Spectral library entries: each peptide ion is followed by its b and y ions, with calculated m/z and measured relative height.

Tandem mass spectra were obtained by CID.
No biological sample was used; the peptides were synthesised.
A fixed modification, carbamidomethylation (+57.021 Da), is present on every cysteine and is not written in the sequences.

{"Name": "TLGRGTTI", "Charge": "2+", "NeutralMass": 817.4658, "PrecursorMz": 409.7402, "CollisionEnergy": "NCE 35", "peaks": {"132.102": [4, "y1"], "215.139": [29, "b2"], "233.150": [7, "y2"], "243.145": [1, "b5++"], "272.160": [1, "b3"], "274.164": [1, "y5++"], "293.669": [1, "b6++"], "302.674": [1, "y6++"], "334.197": [1, "y3"], "344.193": [4, "b7++"], "359.216": [7, "y7++"], "391.219": [1, "y4"], "428.262": [3, "b4"], "485.283": [1, "b5"], "547.320": [1, "y5"], "586.331": [13, "b6"], "604.341": [100, "y6"], "687.378": [18, "b7"], "717.425": [2, "y7"]}}

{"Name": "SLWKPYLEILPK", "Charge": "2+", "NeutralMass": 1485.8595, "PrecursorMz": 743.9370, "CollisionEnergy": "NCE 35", "peaks": {"244.166": [9, "y2"], "356.734": [1, "y6++"], "357.250": [3, "y3"], "387.203": [6, "b3"], "388.211": [1, "b6++"], "438.265": [1, "y7++"], "444.753": [1, "b7++"], "470.334": [4, "y4"], "486.792": [1, "y8++"], "509.274": [1, "b8++"], "515.298": [1, "b4"], "550.839": [8, "y9++"], "565.816": [1, "b9++"], "599.376": [2, "y5"], "612.350": [4, "b5"], "622.358": [1, "b10++"], "643.879": [13, "y10++"], "700.421": [1, "y11++"], "712.460": [3, "y6"], "775.414": [1, "b6"], "875.524": [2, "y7"], "888.498": [2, "b7"], "972.576": [100, "y8"], "1017.540": [9, "b8"], "1100.671": [12, "y9"], "1130.625": [7, "b9"], "1243.708": [32, "b10"], "1286.751": [3, "y10"], "1340.761": [1, "b11"]}}

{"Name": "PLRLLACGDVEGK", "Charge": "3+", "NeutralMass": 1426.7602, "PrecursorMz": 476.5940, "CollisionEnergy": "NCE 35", "peaks": {"147.113": [4, "y1"], "167.092": [1, "y3++"], "184.126": [2, "b3++"], "204.134": [34, "y2"], "211.144": [3, "b2"], "216.626": [2, "y4++"], "240.668": [5, "b4++"], "274.140": [2, "y5++"], "297.210": [26, "b5++"], "302.650": [3, "y6++"], "332.729": [38, "b6++"], "333.177": [38, "y3"], "367.245": [18, "b3"], "382.666": [56, "y7++"], "412.744": [35, "b7++"], "418.184": [13, "y8++"], "432.245": [37, "y4"], "441.255": [13, "b8++"], "480.329": [4, "b4"], "498.768": [56, "b9++"], "531.268": [1, "y10++"], "547.272": [16, "y5"], "548.303": [23, "b10++"], "593.413": [31, "b5"], "604.294": [100, "y6"], "609.319": [41, "y11++"], "612.824": [68, "b11++"], "641.335": [6, "b12++"], "664.450": [52, "b6"], "665.861": [53, "y12++"], "764.324": [41, "y7"], "824.481": [5, "b7"], "835.361": [24, "y8"], "881.503": [4, "b8"], "948.445": [1, "y9"], "996.530": [4, "b9"], "1061.530": [1, "y10"], "1095.598": [2, "b10"]}}

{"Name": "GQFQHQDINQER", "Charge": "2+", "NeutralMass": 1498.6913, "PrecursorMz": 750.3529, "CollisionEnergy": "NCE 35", "peaks": {"304.162": [4, "y2"], "333.156": [8, "b3"], "421.183": [2, "b7++"], "432.220": [8, "y3"], "461.214": [3, "b4"], "520.249": [32, "y8++"], "546.263": [39, "y4"], "584.279": [3, "y9++"], "598.273": [31, "b5"], "657.813": [62, "y10++"], "659.347": [60, "y5"], "663.297": [2, "b11++"], "721.842": [2, "y11++"], "726.332": [28, "b6"], "774.374": [55, "y6"], "841.359": [37, "b7"], "902.433": [76, "y7"], "954.443": [25, "b8"], "1039.492": [100, "y8"], "1068.486": [8, "b9"], "1167.550": [13, "y9"], "1196.544": [7, "b10"], "1314.619": [9, "y10"], "1325.587": [14, "b11"]}}

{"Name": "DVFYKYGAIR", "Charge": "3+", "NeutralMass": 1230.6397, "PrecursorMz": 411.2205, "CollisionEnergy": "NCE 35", "peaks": {"175.119": [2, "y1"], "180.124": [1, "y3++"], "208.634": [1, "y4++"], "215.103": [20, "b2"], "288.203": [1, "y2"], "290.166": [1, "y5++"], "327.168": [1, "b5++"], "354.214": [2, "y6++"], "359.240": [2, "y3"], "362.171": [3, "b3"], "416.262": [1, "y4"], "435.745": [14, "y7++"], "472.729": [1, "b8++"], "509.279": [100, "y8++"], "525.234": [1, "b4"], "529.271": [1, "b9++"], "579.325": [1, "y5"], "653.329": [1, "b5"], "707.420": [1, "y6"], "816.393": [1, "b6"], "873.414": [1, "b7"], "944.451": [1, "b8"]}}

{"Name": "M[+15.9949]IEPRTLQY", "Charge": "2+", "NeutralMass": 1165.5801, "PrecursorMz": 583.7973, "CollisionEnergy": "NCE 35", "peaks": {"182.081": [7, "y1"], "261.127": [27, "b2"], "310.140": [11, "y2"], "322.165": [1, "b5++"], "389.216": [2, "y6++"], "390.169": [43, "b3"], "423.224": [2, "y3"], "429.231": [93, "b7++"], "453.738": [2, "y7++"], "487.222": [1, "b4"], "493.260": [100, "b8++"], "510.280": [1, "y8++"], "524.271": [1, "y4"], "643.323": [3, "b5"], "680.373": [2, "y5"], "744.371": [3, "b6"], "777.425": [67, "y6"], "857.455": [55, "b7"], "906.468": [36, "y7"], "985.514": [17, "b8"], "1019.552": [1, "y8"]}}

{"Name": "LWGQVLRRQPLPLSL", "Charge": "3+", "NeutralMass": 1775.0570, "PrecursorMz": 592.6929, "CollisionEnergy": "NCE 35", "peaks": {"219.134": [8, "y2"], "300.171": [8, "b2"], "332.218": [1, "y3"], "357.192": [1, "b3"], "427.256": [1, "b7++"], "429.271": [9, "y4"], "462.287": [1, "y8++"], "485.251": [1, "b4"], "505.306": [1, "b8++"], "540.338": [2, "y9++"], "542.355": [1, "y5"], "569.336": [3, "b9++"], "617.862": [1, "b10++"], "639.408": [1, "y6"], "646.414": [2, "y11++"], "674.404": [35, "b11++"], "697.403": [1, "b6"], "710.443": [1, "y12++"], "722.930": [1, "b12++"], "738.954": [84, "y13++"], "767.466": [1, "y7"], "779.472": [100, "b13++"], "822.988": [95, "b14++"], "831.994": [7, "y14++"], "853.504": [1, "b7"], "923.567": [1, "y8"]}}

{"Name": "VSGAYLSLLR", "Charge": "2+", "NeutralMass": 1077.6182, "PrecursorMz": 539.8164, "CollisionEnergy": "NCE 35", "peaks": {"175.119": [6, "y1"], "187.108": [15, "b2"], "244.129": [6, "b3"], "288.203": [17, "y2"], "301.205": [1, "y5++"], "315.166": [22, "b4"], "382.737": [3, "y6++"], "401.287": [18, "y3"], "418.255": [1, "y7++"], "446.766": [9, "y8++"], "478.230": [36, "b5"], "488.319": [77, "y4"], "490.282": [16, "y9++"], "591.314": [34, "b6"], "601.403": [76, "y5"], "678.346": [5, "b7"], "764.466": [100, "y6"], "791.430": [10, "b8"], "835.504": [10, "y7"], "892.525": [87, "y8"], "904.514": [10, "b9"], "979.557": [24, "y9"]}}

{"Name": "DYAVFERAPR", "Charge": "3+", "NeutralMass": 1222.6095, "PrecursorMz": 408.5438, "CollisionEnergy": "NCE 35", "peaks": {"175.119": [1, "y1"], "250.159": [1, "y4++"], "272.172": [1, "y2"], "279.098": [18, "b2"], "314.680": [1, "y5++"], "343.209": [1, "y3"], "350.135": [5, "b3"], "388.214": [18, "y6++"], "437.748": [31, "y7++"], "441.211": [1, "b7++"], "449.203": [2, "b4"], "473.267": [100, "y8++"], "525.256": [1, "b9++"], "554.799": [1, "y9++"], "596.271": [1, "b5"], "628.353": [1, "y5"], "725.314": [1, "b6"]}}

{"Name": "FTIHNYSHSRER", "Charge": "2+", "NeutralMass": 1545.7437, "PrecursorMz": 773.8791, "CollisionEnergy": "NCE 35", "peaks": {"304.162": [7, "y2"], "386.196": [11, "y6++"], "388.690": [6, "b6++"], "432.206": [3, "b7++"], "499.266": [33, "b4"], "547.295": [26, "y4"], "593.279": [49, "y9++"], "613.309": [35, "b5"], "684.354": [26, "y5"], "686.823": [31, "b11++"], "700.345": [54, "y11++"], "776.373": [10, "b6"], "863.405": [7, "b7"], "934.449": [18, "y7"], "1000.464": [14, "b8"], "1048.492": [23, "y8"], "1087.496": [3, "b9"], "1185.551": [3, "y9"], "1243.597": [26, "b10"], "1372.639": [100, "b11"], "1399.682": [11, "y11"]}}

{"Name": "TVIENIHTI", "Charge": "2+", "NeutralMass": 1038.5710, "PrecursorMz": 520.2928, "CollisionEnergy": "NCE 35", "peaks": {"201.123": [30, "b2"], "233.150": [3, "y2"], "242.150": [1, "y4++"], "299.171": [1, "y5++"], "314.207": [8, "b3"], "370.208": [11, "y3"], "404.222": [1, "b7++"], "420.235": [32, "y7++"], "443.250": [6, "b4"], "454.745": [18, "b8++"], "469.769": [1, "y8++"], "483.293": [5, "y4"], "557.293": [2, "b5"], "597.336": [12, "y5"], "670.377": [4, "b6"], "726.378": [23, "y6"], "807.436": [4, "b7"], "839.462": [100, "y7"], "908.484": [5, "b8"], "938.531": [1, "y8"]}}

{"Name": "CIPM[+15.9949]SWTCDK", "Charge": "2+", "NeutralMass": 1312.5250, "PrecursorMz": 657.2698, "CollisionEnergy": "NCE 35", "peaks": {"262.140": [1, "y2"], "274.122": [16, "b2"], "355.152": [1, "y5++"], "371.175": [1, "b3"], "422.170": [2, "y3"], "472.186": [1, "y7++"], "518.210": [2, "b4"], "520.712": [77, "y8++"], "523.218": [3, "y4"], "605.242": [3, "b5"], "709.297": [3, "y5"], "791.321": [2, "b6"], "796.329": [3, "y6"], "892.369": [2, "b7"], "943.365": [1, "y7"], "1040.418": [100, "y8"], "1052.400": [1, "b8"], "1153.502": [1, "y9"], "1167.427": [3, "b9"]}}

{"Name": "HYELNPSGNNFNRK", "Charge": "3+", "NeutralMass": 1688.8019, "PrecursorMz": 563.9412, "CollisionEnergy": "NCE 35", "peaks": {"209.132": [1, "y3++"], "215.590": [1, "b3++"], "272.132": [1, "b4++"], "282.666": [1, "y4++"], "301.130": [28, "b2"], "303.214": [2, "y2"], "329.153": [2, "b5++"], "339.688": [3, "y5++"], "377.680": [1, "b6++"], "396.709": [4, "y6++"], "417.257": [6, "y3"], "421.196": [2, "b7++"], "425.220": [7, "y7++"], "430.172": [6, "b3"], "449.706": [1, "b8++"], "468.736": [1, "y8++"], "506.728": [5, "b9++"], "517.262": [41, "y9++"], "543.256": [13, "b4"], "574.284": [6, "y10++"], "630.826": [12, "y11++"], "637.283": [3, "b11++"], "657.299": [56, "b5"], "678.368": [11, "y5"], "694.305": [1, "b12++"], "695.347": [73, "y12++"], "754.352": [1, "b6"], "772.355": [8, "b13++"], "776.879": [100, "y13++"], "792.411": [7, "y6"], "841.384": [4, "b7"], "849.433": [22, "y7"], "898.405": [4, "b8"], "936.465": [3, "y8"], "1012.448": [2, "b9"], "1033.517": [7, "y9"], "1126.491": [1, "b10"], "1147.560": [1, "y10"], "1260.644": [1, "y11"], "1273.560": [1, "b11"]}}

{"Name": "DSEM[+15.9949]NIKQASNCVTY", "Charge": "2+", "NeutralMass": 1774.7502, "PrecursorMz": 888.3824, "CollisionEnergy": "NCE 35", "peaks": {"283.129": [8, "y2"], "382.197": [5, "y3"], "479.144": [4, "b4"], "517.235": [2, "b9++"], "542.228": [13, "y4"], "592.292": [4, "y10++"], "593.187": [9, "b5"], "617.772": [4, "b11++"], "649.314": [2, "y11++"], "656.271": [8, "y5"], "697.787": [21, "b12++"], "706.271": [54, "b6"], "722.832": [6, "y12++"], "743.303": [28, "y6"], "747.322": [54, "b13++"], "787.353": [8, "y13++"], "797.845": [100, "b14++"], "814.340": [11, "y7"], "830.869": [24, "y14++"], "834.366": [17, "b7"]}}